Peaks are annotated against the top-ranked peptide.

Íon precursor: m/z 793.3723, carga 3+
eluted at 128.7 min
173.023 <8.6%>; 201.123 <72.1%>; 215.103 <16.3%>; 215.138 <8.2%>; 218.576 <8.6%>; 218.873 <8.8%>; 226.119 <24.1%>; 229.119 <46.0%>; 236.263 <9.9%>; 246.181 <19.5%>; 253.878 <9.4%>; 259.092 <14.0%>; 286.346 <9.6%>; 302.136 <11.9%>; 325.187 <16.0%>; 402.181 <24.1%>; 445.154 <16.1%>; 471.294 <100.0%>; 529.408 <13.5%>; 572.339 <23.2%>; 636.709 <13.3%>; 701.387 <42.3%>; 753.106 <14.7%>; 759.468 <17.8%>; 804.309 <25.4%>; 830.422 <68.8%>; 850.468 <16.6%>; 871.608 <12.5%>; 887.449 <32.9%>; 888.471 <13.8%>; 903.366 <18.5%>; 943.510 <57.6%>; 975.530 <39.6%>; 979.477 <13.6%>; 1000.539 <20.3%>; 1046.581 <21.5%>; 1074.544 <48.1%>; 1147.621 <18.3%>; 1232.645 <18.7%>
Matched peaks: 246.181 y2 +VK; 471.294 y4 +PQ; 572.339 y5 +T; 701.387 y6 +E; 830.422 y7 +E; 943.510 y8 +L; 1074.544 y9 +M; 229.119 b2 +DL; 804.309 b7; 903.366 b8 +V; 201.123 a2; 226.119 internal PQ; 259.092 internal EE; 325.187 internal PQV; 402.181 internal C[+57.0215]LQ; 445.154 internal DEEA
Likeliest peptide: DLMDEEAVC[+57.0215]LQMLEETPQVK (prob. 99%)
Theoretical neutral mass: 2377.0851 Da; Error: +4.2 ppm; Matched intensity: 63%; Cleavages seen: 10 of 19; Protein: Sodium/myo-inositol cotransporter (Slc5a3, Q9JKZ2); Residues: 676-695; Protein's organism: Mus musculus; Measured neutral mass: 2377.095 Da

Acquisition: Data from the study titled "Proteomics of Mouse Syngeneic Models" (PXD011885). Biological source: Mus musculus. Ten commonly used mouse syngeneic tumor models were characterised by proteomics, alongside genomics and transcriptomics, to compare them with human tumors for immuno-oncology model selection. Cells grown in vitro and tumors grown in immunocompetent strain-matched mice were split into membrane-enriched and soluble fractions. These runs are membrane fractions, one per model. Conditions of this sample: strain: LLCsr; tumor type: lung cancer; extract: membrane-enriched fraction. Proteolysis: trypsin. Acquisition details: instrument Q Exactive, fragmentation HCD.